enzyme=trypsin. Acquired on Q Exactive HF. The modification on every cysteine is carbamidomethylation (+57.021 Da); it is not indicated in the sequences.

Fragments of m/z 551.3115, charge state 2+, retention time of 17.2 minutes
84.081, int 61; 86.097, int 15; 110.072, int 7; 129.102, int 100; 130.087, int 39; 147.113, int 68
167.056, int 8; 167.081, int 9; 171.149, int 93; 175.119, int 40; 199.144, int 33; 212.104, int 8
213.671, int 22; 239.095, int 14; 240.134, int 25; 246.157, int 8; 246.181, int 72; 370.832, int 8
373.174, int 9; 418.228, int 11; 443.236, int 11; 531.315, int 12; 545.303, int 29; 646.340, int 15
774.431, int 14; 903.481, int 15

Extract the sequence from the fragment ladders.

A neutral mass of 1100.608 Da follows from the precursor at m/z 551.3115 with charge 2+.

y ions, from the C-terminus, starting at water plus a proton (19.018):
y1 147.113: +128.095 = K
y2 246.181: +99.068 = V
y4 418.228: +172.047 = tentatively D + G, order unknown
y5 531.315: +113.087 = L/I
y6 646.340: +115.025 = D
y7 774.431: +128.091 = K
y8 903.481: +129.050 = E
Last y ion to whole peptide (MH+): 198.13 = tentatively V + V

Together the steps give [gap 198.13]EKDL[gap 172.047]VK, with each open stretch written as its mass. L = Leu or Ile.

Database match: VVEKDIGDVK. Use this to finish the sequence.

198.13 Da is VV, whose residues add up to 198.137.
172.047 Da is GD, whose residues add up to 172.048.
Peptide mass: 1100.608 Da (calculated).

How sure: confident, 99%
Fragment assignments:
84.08: immonium K-NH3
86.10: immonium L/I
129.10: y1-H2O
130.09: y1-NH3
147.11: y1
171.15: a2
199.14: b2
246.18: y2
373.17: int(EKD)
418.23: y4
443.24: y8-H2O++
531.32: y5
646.34: y6
774.43: y7
903.48: y8